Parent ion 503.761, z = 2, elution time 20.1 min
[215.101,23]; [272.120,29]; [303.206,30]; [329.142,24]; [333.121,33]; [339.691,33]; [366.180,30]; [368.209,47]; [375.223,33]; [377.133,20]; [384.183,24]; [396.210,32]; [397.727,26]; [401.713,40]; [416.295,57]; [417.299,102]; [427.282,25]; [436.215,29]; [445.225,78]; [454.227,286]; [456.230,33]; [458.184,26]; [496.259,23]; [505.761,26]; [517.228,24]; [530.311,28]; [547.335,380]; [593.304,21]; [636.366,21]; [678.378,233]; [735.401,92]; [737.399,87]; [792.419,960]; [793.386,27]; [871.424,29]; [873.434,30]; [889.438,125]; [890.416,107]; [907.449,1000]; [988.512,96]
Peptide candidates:
#1 VDGGMMLKR, confident
Modifications: none
Bond coverage: 6 of 8
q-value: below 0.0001
Protein: Large ribosomal subunit protein uL22 (rplV, A5FMZ5)
Organism: Flavobacterium johnsoniae
Neutral mass: 1005.507 Da
Assigned peaks: 215.101 -> b2+; 272.120 -> b3+; 329.142 -> b4+; 339.691 -> y5++; 368.209 -> y6++; 416.295 -> y3+; 445.225 -> y8-H2O++; 454.227 -> y8++; 530.311 -> y4-NH3+; 547.335 -> y4+; 678.378 -> y5+; 735.401 -> y6+; 792.419 -> y7+; 889.438 -> y8-H2O+; 890.416 -> y8-NH3+; 907.449 -> y8+

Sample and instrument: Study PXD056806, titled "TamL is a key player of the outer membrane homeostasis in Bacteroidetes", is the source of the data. Sample source (organism): Flavobacterium johnsoniae. Conditions of this sample: medium: CYE medium. The enzyme used for digestion was trypsin. Run on timsTOF Pro.